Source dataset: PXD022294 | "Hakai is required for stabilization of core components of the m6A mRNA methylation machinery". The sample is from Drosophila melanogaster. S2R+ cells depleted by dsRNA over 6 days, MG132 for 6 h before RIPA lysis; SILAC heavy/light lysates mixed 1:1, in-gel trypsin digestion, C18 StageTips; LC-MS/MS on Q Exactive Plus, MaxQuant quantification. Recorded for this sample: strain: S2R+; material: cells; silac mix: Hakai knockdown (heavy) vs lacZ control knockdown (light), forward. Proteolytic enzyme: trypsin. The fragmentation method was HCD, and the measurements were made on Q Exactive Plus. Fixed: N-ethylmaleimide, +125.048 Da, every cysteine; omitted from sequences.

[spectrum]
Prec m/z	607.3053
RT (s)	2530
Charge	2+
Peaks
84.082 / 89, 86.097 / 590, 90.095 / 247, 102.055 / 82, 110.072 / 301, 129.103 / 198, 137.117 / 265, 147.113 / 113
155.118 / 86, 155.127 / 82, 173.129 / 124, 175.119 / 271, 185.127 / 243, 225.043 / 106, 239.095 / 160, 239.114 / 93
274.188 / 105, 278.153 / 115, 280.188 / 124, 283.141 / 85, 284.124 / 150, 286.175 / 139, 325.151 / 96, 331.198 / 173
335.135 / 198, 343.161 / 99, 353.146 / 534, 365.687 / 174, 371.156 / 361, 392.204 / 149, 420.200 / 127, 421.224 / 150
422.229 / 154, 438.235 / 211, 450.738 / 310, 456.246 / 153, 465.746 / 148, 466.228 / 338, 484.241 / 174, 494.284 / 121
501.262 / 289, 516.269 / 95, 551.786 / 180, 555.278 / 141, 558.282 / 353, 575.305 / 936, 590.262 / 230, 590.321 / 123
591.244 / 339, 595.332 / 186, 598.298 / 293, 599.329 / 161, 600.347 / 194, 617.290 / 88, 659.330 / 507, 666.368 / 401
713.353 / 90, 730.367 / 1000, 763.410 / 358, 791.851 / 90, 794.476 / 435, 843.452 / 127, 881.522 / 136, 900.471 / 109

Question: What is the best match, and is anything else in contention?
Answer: (pyro)-QATSIATHM(ox)VR (prob. 99%)

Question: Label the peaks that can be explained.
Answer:
y1: 175.119
y2: 274.188
y3: 421.224
y4: 558.282
y5: 659.330
y6: 730.367
y6++: 365.687
y7: 843.452
y7++: 422.229
y8++: 465.746
y9++: 516.269
y10++: 551.786
b3: 284.124
b4: 371.156
b5: 484.241
b6: 555.278
y4-CH4SO: 494.284
y5-CH4SO: 595.332
y6-CH4SO: 666.368
b4-H2O: 353.146
b5-H2O: 466.228
a4: 343.161
a5: 456.246
p-CH4SO++: 575.305
p-H2O++: 598.298
int. IA: 185.127
int. TH: 239.114
int. IAT: 286.175
imm. L/I: 86.097
imm. H: 110.072